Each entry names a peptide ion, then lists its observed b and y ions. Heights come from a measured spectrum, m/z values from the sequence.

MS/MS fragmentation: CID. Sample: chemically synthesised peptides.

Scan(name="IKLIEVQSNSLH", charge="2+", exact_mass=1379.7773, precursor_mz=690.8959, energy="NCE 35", mz=np.array([242.1863, 269.1608, 355.2704, 356.1928, 412.7657, 456.2816, 457.2223, 468.3544, 470.2358, 513.7643, 557.2678, 570.3064, 597.3970, 613.3611, 634.3539, 696.4655, 784.3948, 824.5240, 911.5560, 913.4374, 1025.5990, 1026.5215, 1112.6310, 1139.6055, 1225.7151]), RelativeIntensity=np.array([141, 22, 228, 119, 11, 11, 11, 163, 76, 33, 369, 22, 206, 43, 250, 65, 565, 228, 109, 934, 87, 673, 65, 999, 521]), annotation=["b2", "y2", "b3", "y3", "b7^2", "b8^2", "y8^2", "b4", "y4", "y9^2", "y5", "y10^2", "b5", "b11^2", "y11^2", "b6", "y7", "b7", "b8", "y8", "b9", "y9", "b10", "y10", "b11"])

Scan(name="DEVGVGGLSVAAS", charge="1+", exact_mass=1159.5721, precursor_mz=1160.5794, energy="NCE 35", mz=np.array([500.2351, 604.3301, 614.2780, 661.3515, 727.3621, 760.4199, 814.3941, 817.4414, 913.4625, 916.5098, 984.4996, 1045.5524, 1055.5367]), RelativeIntensity=np.array([20, 30, 20, 70, 200, 20, 110, 120, 330, 90, 450, 20, 999]), annotation=["b5", "y7", "b7", "y8", "b8", "y9", "b9", "y10", "b10", "y11", "b11", "y12", "b12"])

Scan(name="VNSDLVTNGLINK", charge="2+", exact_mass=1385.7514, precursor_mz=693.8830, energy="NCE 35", mz=np.array([214.1186, 261.1557, 301.1506, 374.2398, 416.1776, 429.7558, 486.2979, 487.3239, 529.2617, 544.3453, 587.3273, 628.3301, 644.3488, 658.3882, 729.3777, 759.4359, 843.4207, 858.5043, 900.4421, 971.5884, 1013.5262, 1086.6154, 1126.6102, 1173.6473, 1240.6532, 1287.6903]), RelativeIntensity=np.array([40, 140, 30, 180, 60, 60, 10, 80, 230, 200, 50, 390, 50, 310, 50, 999, 90, 559, 20, 150, 150, 120, 190, 360, 80, 10]), annotation=["b2", "y2", "b3", "y3", "b4", "y8^2", "y9^2", "y4", "b5", "y5", "y11^2", "b6", "y12^2", "y6", "b7", "y7", "b8", "y8", "b9", "y9", "b10", "y10", "b11", "y11", "b12", "y12"])